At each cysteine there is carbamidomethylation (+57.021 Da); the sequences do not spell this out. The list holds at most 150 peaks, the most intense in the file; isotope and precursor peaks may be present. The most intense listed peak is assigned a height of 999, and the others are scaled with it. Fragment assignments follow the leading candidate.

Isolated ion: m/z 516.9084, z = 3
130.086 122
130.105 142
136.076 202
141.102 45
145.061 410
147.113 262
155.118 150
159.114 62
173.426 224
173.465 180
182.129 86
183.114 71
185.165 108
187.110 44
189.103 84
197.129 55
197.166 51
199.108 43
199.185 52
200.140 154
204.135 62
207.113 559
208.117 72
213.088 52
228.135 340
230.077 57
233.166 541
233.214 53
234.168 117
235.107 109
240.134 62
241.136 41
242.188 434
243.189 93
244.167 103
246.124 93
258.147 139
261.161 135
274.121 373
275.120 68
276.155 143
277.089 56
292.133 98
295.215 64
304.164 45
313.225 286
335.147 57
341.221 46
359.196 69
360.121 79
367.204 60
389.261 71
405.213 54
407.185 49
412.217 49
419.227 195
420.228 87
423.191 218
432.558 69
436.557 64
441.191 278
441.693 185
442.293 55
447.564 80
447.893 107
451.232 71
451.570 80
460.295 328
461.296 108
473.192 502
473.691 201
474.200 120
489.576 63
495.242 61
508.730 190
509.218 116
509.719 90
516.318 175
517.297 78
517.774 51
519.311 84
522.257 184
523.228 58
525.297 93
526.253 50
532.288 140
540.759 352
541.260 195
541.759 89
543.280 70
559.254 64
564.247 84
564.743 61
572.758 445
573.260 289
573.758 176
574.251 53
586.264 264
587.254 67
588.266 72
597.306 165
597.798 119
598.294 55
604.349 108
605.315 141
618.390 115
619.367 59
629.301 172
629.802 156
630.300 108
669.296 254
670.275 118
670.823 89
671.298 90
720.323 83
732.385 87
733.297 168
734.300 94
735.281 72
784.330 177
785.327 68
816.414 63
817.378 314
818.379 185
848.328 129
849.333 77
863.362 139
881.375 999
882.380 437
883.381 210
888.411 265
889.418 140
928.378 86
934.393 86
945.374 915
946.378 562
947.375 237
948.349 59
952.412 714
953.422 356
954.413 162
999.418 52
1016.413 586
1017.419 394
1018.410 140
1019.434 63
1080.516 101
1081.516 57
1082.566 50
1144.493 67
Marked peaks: 881.375 [y7-CH4SO]; 945.374 [y7]; 952.412 [y8-CH4SO]; 1016.413 [y8]; 946.378 [y7 iso1]; 473.192 [y7++]; 572.758 [y9++]; 882.380 [y7-CH4SO iso1]; 145.061 [b2]; 1017.419 [y8 iso1]; 274.121 [b3-H2O]; 953.422 [y8-CH4SO iso1]; 540.759 [y9-CH4SO++]; 460.295 [internal FLKA]; 573.260 [y9++ iso1]; 313.225 [internal LKA]; 441.191 [y7-CH4SO++]; 586.264 [y4]; 147.113 [y1]; 669.296 [y5-CH4SO]; 947.375 [y7 iso2]; 423.191 [y3]; 883.381 [y7-CH4SO iso2]; 136.076 [imm Y]; 473.691 [y7++ iso1]; 541.260 [y9-CH4SO++ iso1]; 441.693 [y7-CH4SO++ iso1]; 522.257 [y4-CH4SO]; 573.758 [y9++ iso2]; 629.301 [y10++]; 733.297 [y5]; 629.802 [y10++ iso1]; 276.155 [y2]; 258.147 [y2-H2O]; 848.328 [y6]; 130.086 [y1-NH3]; 461.296 [internal FLKA iso1]; 604.349 [b6]; 630.300 [y10++ iso2]; 1080.516 [y9-CH4SO]; 292.133 [b3]; 734.300 [y5 iso1]; 541.759 [y9-CH4SO++ iso2]; 564.247 [y9-NH3++]; 849.333 [y6 iso1]; 359.196 [y3-CH4SO]; 1144.493 [y9]; 816.414 [b8]; 1081.516 [y9-CH4SO iso1]; 405.213 [b4]
Rank 1: GSFLKAPDM[+15.9949]YM[+15.9949]EK (confident)
Modifications: oxidation on M9 and oxidation on M11; Elemental formula: C68H105N15O22S2; Monoisotopic mass: 1547.7000 Da; Precursor error: +2.2 ppm; Share of listed intensity explained: 55%; Cleavages seen: 11 of 12; Protein: Fructose-1,6-bisphosphatase (glpX, D5RCD7); Protein positions: 120-132; Species: Fusobacterium nucleatum

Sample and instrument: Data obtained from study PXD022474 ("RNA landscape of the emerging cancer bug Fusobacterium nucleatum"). Species sampled: Fusobacterium nucleatum subsp. nucleatum ATCC 23726. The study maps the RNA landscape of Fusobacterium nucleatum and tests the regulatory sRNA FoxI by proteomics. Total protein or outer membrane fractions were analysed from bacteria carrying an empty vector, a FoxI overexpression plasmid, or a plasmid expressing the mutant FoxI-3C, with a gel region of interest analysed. Experimental condition: strain: ATCC 23726. The protein sample was treated with trypsin for digestion. Spectra from Orbitrap Fusion, fragmentation method HCD.